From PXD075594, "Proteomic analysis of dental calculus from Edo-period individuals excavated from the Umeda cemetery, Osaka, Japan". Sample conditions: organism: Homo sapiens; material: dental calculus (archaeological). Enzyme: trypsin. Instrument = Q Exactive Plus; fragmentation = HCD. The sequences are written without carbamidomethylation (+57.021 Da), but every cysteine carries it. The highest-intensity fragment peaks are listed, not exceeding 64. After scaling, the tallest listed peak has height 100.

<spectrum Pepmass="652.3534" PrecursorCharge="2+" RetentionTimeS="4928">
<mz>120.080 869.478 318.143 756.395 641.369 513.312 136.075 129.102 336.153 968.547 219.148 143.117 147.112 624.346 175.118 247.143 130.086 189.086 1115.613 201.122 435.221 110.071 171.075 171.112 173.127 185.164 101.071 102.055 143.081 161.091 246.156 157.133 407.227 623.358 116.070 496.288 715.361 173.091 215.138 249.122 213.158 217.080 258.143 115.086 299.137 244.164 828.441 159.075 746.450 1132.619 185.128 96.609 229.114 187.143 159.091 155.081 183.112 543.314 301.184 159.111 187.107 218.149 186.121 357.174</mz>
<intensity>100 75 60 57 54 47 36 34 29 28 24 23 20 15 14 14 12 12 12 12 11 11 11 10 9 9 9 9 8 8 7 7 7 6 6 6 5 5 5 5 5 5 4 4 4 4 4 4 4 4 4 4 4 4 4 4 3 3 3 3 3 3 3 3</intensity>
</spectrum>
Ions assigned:
y1+ +R: 175.118
y2+ +A: 246.156
y5+ +PGL: 513.312
y6+ +Q: 641.369
y7+ +D: 756.395
y8+ +L: 869.478
y9+ +V: 968.547
y10+ +F: 1115.613
b2+ +ST: 189.086
b3+ +F: 336.153
b4+ +V: 435.221
y5-NH3+: 496.288
y6-NH3+: 624.346
b2-H2O+: 171.075
b3-H2O+: 318.143
a2+: 161.091
a4+: 407.227
internal-GL-CO: 143.117
internal-PG: 155.081
internal-LA-CO: 157.133
internal-GL: 171.112
internal-LA: 185.128
internal-VL-CO: 185.164
internal-VL: 213.158
internal-FV-CO: 219.148
internal-FV: 247.143
internal-TF: 249.122
internal-LDQ: 357.174
immonium Q: 101.071
immonium F: 120.080
Suggested sequence: STFVLDQPGLAR
Assignment confidence: confident, 99%
PTMs: none; Chemical formula: C58H94N16O18; Monoisotopic mass: 1302.6932 Da; Precursor error: -0.7 ppm; Explained intensity: 72%; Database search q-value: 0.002